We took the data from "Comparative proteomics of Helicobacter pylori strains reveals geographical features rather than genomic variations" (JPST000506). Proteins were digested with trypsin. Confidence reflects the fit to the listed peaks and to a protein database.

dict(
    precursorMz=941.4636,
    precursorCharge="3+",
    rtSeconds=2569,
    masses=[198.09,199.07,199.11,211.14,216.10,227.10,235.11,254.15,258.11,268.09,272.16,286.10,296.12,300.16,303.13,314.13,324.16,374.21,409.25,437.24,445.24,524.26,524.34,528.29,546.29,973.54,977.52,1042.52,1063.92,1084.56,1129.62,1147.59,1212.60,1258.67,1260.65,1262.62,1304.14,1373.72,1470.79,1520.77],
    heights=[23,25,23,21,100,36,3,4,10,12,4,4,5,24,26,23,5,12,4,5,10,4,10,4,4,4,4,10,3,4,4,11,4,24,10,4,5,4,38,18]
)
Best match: [Carbamidomethyl]-SASPEPIYATIDFDEANQAGFPLRR - toss-up
Precursor neutral mass: 2821.369 Da
Peak labels:
b2-H2O	198.09
internal-PE-CO	199.11
internal-PI	211.14
b2	216.10
internal-PE	227.10
internal-YA	235.11
internal-SPE-H2O	296.12
b3	303.13
internal-SPE	314.13
internal-PEP	324.16
internal-PIY	374.21
internal-PEPI	437.24
internal-PIYA	445.24
y4-NH3	524.34
internal-PIYAT	546.29
y18^2+	1042.52
y10	1129.62
y20^2+	1147.59
y11	1258.67
y22^2+	1260.65
y23^2+	1304.14
y13	1520.77